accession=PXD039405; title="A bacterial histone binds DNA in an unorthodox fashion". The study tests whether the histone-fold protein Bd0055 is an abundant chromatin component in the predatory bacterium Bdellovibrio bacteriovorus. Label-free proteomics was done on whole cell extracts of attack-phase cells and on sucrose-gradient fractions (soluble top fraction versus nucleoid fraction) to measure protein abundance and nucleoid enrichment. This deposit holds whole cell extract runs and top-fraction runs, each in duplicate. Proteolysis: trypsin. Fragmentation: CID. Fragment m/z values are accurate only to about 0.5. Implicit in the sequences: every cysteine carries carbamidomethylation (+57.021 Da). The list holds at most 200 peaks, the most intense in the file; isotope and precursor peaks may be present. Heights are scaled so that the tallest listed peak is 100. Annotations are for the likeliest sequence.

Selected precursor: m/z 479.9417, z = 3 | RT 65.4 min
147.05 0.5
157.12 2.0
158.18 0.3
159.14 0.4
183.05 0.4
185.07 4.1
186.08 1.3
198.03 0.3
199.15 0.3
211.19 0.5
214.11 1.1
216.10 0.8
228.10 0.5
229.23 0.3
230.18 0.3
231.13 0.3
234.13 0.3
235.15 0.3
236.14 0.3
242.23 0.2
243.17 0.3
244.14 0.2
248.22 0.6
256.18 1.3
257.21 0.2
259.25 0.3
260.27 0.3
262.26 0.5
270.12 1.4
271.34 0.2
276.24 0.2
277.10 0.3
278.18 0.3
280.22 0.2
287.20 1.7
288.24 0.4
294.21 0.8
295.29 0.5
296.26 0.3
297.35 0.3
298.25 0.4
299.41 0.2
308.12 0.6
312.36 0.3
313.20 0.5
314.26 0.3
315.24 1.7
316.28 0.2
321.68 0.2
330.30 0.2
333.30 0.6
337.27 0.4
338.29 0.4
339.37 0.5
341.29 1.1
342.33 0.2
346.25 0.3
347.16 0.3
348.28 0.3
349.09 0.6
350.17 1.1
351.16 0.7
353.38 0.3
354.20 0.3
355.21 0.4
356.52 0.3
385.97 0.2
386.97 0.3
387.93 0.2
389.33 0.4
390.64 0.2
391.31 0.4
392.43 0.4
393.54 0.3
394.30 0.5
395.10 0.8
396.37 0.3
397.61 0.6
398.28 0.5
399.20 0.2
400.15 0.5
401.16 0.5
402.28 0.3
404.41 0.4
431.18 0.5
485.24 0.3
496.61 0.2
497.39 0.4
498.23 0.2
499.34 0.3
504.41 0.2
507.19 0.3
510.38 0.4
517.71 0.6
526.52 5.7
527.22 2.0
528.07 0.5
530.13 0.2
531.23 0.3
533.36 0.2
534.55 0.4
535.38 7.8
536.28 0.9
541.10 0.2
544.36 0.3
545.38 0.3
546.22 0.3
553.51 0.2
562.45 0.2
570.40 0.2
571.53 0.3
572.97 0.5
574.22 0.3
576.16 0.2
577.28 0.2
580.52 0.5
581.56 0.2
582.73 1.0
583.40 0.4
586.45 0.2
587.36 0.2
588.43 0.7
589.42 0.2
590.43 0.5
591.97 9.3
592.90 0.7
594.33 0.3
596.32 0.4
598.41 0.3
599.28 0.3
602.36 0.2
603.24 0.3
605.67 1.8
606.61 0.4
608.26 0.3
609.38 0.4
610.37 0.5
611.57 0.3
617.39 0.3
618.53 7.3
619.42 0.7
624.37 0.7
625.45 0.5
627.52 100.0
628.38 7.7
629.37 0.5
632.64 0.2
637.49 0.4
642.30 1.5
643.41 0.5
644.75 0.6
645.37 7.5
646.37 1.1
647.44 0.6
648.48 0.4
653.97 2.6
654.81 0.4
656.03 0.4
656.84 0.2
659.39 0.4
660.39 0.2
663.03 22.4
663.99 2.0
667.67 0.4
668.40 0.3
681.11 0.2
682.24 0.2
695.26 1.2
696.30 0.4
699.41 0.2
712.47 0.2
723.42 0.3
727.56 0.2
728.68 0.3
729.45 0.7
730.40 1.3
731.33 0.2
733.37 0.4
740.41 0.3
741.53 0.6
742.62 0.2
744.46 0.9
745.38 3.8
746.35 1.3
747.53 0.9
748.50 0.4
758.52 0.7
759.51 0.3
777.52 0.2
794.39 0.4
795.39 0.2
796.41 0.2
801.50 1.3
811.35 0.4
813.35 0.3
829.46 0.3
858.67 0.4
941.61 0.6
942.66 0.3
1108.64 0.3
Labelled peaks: 535.38 y10(2+), 591.97 y11(2+), 627.52 y12(2+), 663.03 y13(2+), 185.07 b2, 618.53 y12-H2O(2+), 653.97 y13-H2O(2+)
Sequences that fit:
1. LAAIQGHTGIITDK (confidence 90%)
Elemental formula: C63H108N18O20
Calculated mass: 1436.7987 Da
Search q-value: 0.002